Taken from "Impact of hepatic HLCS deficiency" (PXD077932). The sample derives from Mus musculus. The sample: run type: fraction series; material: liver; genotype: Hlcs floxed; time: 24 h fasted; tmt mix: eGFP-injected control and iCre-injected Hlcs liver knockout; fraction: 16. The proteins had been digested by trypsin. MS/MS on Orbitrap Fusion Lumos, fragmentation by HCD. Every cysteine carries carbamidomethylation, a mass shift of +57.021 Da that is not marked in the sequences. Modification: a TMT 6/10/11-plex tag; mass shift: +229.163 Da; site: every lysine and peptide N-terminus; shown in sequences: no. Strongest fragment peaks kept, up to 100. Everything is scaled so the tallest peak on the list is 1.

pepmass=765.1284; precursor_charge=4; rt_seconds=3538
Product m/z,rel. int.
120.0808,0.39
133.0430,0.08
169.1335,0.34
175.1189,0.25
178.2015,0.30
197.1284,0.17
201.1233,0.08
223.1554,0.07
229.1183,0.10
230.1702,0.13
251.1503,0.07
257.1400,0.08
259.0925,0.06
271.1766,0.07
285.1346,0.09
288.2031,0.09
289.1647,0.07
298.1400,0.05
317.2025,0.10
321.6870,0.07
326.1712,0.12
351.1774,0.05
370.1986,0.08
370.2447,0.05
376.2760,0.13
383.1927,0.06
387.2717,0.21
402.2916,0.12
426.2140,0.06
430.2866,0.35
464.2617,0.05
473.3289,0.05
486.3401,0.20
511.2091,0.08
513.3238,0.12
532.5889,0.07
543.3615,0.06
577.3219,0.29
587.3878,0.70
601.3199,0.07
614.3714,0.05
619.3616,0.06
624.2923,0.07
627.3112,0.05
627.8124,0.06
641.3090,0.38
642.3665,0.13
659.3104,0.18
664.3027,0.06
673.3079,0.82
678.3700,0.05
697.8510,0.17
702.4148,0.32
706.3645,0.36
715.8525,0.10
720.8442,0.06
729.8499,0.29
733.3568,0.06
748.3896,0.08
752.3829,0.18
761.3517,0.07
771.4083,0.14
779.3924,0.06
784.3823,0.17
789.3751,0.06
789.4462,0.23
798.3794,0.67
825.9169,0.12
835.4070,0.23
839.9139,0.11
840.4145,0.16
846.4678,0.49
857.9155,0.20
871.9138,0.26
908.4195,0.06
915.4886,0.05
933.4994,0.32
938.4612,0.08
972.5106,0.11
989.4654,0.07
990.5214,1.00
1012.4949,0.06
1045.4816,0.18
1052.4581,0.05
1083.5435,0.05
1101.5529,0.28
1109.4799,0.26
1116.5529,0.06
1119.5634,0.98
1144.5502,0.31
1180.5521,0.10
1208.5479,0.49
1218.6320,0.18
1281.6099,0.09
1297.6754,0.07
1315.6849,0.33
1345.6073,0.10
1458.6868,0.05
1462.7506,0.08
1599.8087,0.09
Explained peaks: 990.5214 y10+ | 1119.5634 y11+ | 673.3079 b10++ | 587.3878 y5+ | 798.3794 b12++ | 1208.5479 b9+ | 846.4678 y8+ | 120.0808 imm F | 706.3645 b4+ | 430.2866 b2+ | 169.1335 internal-PV-CO | 1315.6849 y13+ | 933.4994 y9+ | 702.4148 y6+ | 1144.5502 b9-CH4SO+ | 729.8499 b11++ | 577.3219 b3+ | 1101.5529 y11-H2O+ | 1109.4799 b8+ | 871.9138 b13++ | 175.1189 y1+ | 835.4070 b5+ | 789.4462 y7+ | 387.2717 y3+ | 486.3401 y4+ | 1218.6320 y12+ | 1045.4816 b8-CH4SO+ | 197.1284 internal-PV | 771.4083 b5-CH4SO+ | 642.3665 b4-CH4SO+ | 230.1702 tag ion | 402.2916 a2+ | 326.1712 internal-PVE | 513.3238 b3-CH4SO+ | 972.5106 y10-H2O+ | 1345.6073 b10+ | 317.2025 b1+ | 1180.5521 a9+ | 229.1183 internal-VE | 1281.6099 b10-CH4SO+ | 1599.8087 y15+ | 288.2031 y2+ | 285.1346 internal-HF | 1462.7506 y14+ | 201.1233 internal-TV | 257.1400 internal-HF-CO | 133.0430 imm C(cam) | 532.5889 b12+++ | 251.1503 internal-HI | 1297.6754 y13-H2O+ | 223.1554 internal-HI-CO | 271.1766 y2-NH3+ | 789.3751 b12-H2O++ | 664.3027 b10-H2O++ | 383.1927 internal-PVEG | 259.0925 internal-EE | 720.8442 b11-H2O++ | 1052.4581 b7+ | 678.3700 a4+ | 915.4886 y9-H2O+ | 1458.6868 b11+ | 351.1774 internal-GGVH | 370.2447 y3-NH3+
Best hit: SIM(ox)EECGGVHIHFPVEGSGSDTVVIR
Certainty: 0.99
Mods: oxidation on M3
Formula: C128[13C]4H210N35[15N]O43S2
Theoretical neutral mass: 3056.4898 Da
Matched intensity: 78%
Backbone bonds with an ion: 24 of 25
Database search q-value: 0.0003
Source protein: Vigilin (Hdlbp, Q8VDJ3)
Species: Mus musculus
Stretches of unproven order: C6-G7